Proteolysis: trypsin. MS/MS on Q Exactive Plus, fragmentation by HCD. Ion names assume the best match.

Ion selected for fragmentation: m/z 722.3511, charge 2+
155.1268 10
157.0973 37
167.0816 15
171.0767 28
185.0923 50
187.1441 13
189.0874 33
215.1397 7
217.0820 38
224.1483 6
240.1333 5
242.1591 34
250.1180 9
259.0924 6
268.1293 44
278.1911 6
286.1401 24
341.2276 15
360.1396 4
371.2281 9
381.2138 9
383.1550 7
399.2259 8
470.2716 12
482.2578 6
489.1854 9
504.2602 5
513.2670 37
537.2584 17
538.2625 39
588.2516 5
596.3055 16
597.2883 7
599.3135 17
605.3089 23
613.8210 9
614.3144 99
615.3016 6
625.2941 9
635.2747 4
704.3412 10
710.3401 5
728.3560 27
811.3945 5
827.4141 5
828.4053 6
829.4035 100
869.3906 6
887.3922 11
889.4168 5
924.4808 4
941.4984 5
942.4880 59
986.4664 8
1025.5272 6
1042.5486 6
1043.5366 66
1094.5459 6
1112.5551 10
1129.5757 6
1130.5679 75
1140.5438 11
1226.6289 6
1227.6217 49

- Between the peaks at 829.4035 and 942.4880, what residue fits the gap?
  The gap is 113.0845, which matches leucine or isoleucine (L/I), residue mass 113.0841.

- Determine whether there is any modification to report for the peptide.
  Yes, the peptide has a heavy SILAC label on K13.

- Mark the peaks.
  155.1268 y1, 242.1591 y2, 341.2276 y3, 470.2716 y4, 599.3135 y5, 728.3560 y6, 829.4035 y7, 942.4880 y8, 1043.5366 y9, 1130.5679 y10, 1227.6217 y11, 614.3144 y11^2, 217.0820 b2, 615.3016 b6, 224.1483 y2-H2O, 710.3401 y6-H2O, 811.3945 y7-H2O, 924.4808 y8-H2O, 1025.5272 y9-H2O, 513.2670 y9-H2O^2, 1112.5551 y10-H2O, 605.3089 y11-H2O^2, 383.1550 b4-H2O, 597.2883 b6-H2O, 189.0874 a2, 286.1401 a3, 157.0973 int(PS-CO), 167.0816 int(PS-H2O), 185.0923 int(PS), 187.1441 int(TL-CO), 215.1397 int(TL), 259.0924 int(EE), 360.1396 int(TEE), 399.2259 int(PSTL), 489.1854 int(TEEE)

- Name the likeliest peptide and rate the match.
  TDPSTLTEEEVSK(+8.01) - 99%

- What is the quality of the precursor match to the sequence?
  Theoretical m/z = 722.3507, thus error = +0.6 ppm.